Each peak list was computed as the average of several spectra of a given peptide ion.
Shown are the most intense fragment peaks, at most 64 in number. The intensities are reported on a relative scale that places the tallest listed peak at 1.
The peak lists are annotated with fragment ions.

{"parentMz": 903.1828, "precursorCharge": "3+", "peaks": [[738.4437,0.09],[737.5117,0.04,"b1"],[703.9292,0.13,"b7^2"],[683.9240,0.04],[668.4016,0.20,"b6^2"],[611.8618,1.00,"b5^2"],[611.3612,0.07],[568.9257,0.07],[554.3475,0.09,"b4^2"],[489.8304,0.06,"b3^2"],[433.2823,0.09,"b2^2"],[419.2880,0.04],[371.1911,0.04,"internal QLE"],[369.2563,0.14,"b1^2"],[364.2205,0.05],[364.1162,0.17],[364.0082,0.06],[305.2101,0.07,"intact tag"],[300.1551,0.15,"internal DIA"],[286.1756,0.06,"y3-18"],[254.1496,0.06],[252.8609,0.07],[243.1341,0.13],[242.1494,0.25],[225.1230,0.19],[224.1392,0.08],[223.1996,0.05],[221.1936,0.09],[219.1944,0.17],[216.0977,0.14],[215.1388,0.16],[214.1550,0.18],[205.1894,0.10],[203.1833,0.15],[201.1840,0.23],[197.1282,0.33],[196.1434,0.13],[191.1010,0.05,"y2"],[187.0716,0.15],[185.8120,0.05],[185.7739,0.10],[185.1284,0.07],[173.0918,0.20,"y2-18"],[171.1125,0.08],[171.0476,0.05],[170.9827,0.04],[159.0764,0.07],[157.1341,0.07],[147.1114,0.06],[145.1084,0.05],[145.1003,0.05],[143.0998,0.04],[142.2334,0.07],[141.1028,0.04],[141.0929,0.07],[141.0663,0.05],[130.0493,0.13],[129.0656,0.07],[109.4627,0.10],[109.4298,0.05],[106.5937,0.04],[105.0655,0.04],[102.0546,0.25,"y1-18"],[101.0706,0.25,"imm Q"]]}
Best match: [iTRAQ8plex]-K[iTRAQ8plex]QLEDIASQLELGEIQLAT
Confidence: 90%
Calculated monoisotopic mass: 2706.5265 Da; Protein match: ATP synthase subunit delta, chloroplastic (ATPD, Q9SSS9); Residues: 216-234; Organism: Arabidopsis thaliana

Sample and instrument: Organism: Arabidopsis thaliana. Fragmentation was done with HCD.